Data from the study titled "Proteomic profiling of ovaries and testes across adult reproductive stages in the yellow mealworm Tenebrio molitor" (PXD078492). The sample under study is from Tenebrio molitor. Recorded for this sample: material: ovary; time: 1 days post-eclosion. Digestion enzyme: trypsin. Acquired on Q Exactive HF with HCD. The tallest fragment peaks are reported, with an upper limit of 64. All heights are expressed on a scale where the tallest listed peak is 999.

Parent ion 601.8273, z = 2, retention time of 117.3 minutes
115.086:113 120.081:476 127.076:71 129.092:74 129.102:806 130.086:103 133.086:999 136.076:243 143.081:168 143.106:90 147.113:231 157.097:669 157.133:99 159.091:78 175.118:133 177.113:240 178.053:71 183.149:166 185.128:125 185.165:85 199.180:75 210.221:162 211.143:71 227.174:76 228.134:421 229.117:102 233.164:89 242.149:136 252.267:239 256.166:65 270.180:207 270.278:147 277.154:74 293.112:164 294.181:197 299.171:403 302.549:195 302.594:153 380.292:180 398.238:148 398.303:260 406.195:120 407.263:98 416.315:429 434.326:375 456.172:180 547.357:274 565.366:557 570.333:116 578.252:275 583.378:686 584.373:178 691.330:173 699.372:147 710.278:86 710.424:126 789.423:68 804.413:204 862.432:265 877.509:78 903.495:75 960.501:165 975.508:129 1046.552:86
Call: [+43.0058]-IAIYEYLFK
Conf.: strong, 85%
Other contenders: -
Molecular formula: C60H87N11O15 | Precursor error: +1.4 ppm | Backbone bonds with an ion: 8 of 8 | Taxon: Tenebrio molitor | Order taken from the database: none
What each peak is: 129.102 a1; 157.097 b1; 120.081 imm F; 228.134 b2; 862.432 y6; 136.076 imm Y; 147.113 y1; 294.181 y2; 699.372 y5; 975.508 y7; 406.195 int(IYE); 570.333 y4; 130.086 y1-NH3; 407.263 y3; 1046.552 y8; 277.154 y2-NH3